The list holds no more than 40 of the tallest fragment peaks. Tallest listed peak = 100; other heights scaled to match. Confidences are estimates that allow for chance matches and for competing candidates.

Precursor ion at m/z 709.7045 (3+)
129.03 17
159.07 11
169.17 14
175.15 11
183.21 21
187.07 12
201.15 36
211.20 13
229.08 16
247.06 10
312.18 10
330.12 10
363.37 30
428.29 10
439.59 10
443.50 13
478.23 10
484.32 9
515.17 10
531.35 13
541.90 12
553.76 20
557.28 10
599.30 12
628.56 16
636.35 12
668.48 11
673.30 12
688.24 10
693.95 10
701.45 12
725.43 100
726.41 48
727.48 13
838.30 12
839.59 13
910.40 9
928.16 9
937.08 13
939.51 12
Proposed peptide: DLTTELSWELTIPPEVQR
Assignment confidence: confident, 99%
Competing matches: none found
Mods: none; Monoisotopic mass: 2126.0895 Da; Backbone bonds with an ion: 7 of 17; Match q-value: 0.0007; From protein: ER membrane protein complex subunit 1 (Emc1, Q8C7X2); Residues: 693-710; Organism: Mus musculus; Observed mass: 2126.092 Da
Fragment assignments: y1 at 175.15; y4 at 531.35; y6 at 725.43; y6²⁺ at 363.37; y8 at 939.51; b2 at 229.08; b3 at 330.12; b6 at 673.30; b2-H2O at 211.20; b3-H2O at 312.18; b11-H2O²⁺ at 636.35; a2 at 201.15; Imm-W at 159.07; y6+i at 726.41

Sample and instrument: Origin (species): Mus musculus. Experimental condition: strain: Swiss; material: brain synaptic membrane fraction; time: postnatal day 15; extract: immunoprecipitation, on-bead tryptic digest. Digestion protease: trypsin. Acquired on Orbitrap Fusion Lumos with HCD. MS2 resolution: low (0.5 m/z tolerance).